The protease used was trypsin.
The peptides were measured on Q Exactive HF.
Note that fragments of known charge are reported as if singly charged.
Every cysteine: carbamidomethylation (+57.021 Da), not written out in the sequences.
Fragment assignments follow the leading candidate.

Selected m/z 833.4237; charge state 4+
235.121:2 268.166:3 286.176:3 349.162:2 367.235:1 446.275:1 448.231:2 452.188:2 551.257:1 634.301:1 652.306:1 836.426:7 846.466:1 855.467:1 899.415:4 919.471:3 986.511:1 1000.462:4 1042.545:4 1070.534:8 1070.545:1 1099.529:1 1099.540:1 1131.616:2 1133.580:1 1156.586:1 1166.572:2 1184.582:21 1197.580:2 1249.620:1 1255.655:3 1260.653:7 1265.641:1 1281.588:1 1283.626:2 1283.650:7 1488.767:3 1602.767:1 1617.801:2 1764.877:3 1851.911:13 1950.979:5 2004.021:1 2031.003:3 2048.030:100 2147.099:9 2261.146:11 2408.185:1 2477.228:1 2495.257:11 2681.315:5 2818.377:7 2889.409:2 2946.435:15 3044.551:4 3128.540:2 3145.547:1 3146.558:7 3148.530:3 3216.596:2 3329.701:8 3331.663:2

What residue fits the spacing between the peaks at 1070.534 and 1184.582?
The match is asparagine (N): gap 114.048, residue mass 114.043.

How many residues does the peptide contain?
31 residues long.

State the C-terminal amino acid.
R (arginine).

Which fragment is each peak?
- 446.275: y4
- 846.466: y8
- 1131.616: y10 +ER
- 1260.653: y11 +E
- 1488.767: y13 +ID
- 1617.801: y14 +E
- 1764.877: y15 +F
- 1851.911: y16 +S
- 1950.979: y17 +V
- 2048.030: y18 +P
- 2147.099: y19 +V
- 2261.146: y20 +N
- 2495.257: y22 +PH
- 2681.315: y24 +GE
- 2818.377: y25 +H
- 2889.409: y26 +A
- 2946.435: y27 +G
- 3146.558: y29 +TV
- 286.176: b3 +LAT
- 836.426: b9
- 1070.534: b11 +PH
- 1184.582: b12 +N
- 1283.650: b13 +V
- 2031.003: y18-17
- 2477.228: y22-18
- 3128.540: y29-18
- 268.166: b3-18
- 367.235: b4-18
- 1166.572: b12-18
- 1265.641: b13-18
- 1042.545: a11
- 1156.586: a12
- 1255.655: a13
- 235.121: internal-PH
- 349.162: internal-PHN
- 448.231: internal-PHNV

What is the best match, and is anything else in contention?
* LATVGAHGEPHNVPVSFEIDEERGTIEITGR	very high